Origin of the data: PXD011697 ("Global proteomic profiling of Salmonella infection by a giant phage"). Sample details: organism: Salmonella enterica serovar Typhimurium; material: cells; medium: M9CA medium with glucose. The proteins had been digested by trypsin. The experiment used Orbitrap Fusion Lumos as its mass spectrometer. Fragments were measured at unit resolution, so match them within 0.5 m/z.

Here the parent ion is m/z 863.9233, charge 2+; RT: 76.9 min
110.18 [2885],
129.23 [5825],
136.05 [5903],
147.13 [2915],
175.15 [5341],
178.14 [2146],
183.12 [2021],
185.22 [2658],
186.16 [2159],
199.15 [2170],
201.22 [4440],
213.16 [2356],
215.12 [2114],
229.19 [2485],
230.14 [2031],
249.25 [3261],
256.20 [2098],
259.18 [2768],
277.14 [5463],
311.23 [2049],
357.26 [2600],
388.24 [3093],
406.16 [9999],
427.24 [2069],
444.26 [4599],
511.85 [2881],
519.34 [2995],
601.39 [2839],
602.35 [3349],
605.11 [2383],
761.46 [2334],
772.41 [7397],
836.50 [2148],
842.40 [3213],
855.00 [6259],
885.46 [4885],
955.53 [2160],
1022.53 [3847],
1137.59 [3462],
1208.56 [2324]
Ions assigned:
175.15,y1
444.26,y4
602.35,y6
772.41,y8
885.46,y9
1022.53,y10
511.85,y10^2
1137.59,y11
1208.56,y12
605.11,y12^2
761.46,y15^2
277.14,b2
406.16,b3
519.34,b4
842.40,b7
955.53,b8
427.24,y4-NH3
259.18,b2-H2O
388.24,b3-H2O
178.14,a1
249.25,a2
855.00,parent-H2O^2
110.18,H immonium
136.05,Y immonium
Sequence: [Acetyl]-YAEIADHLGLSAPGDR, 80%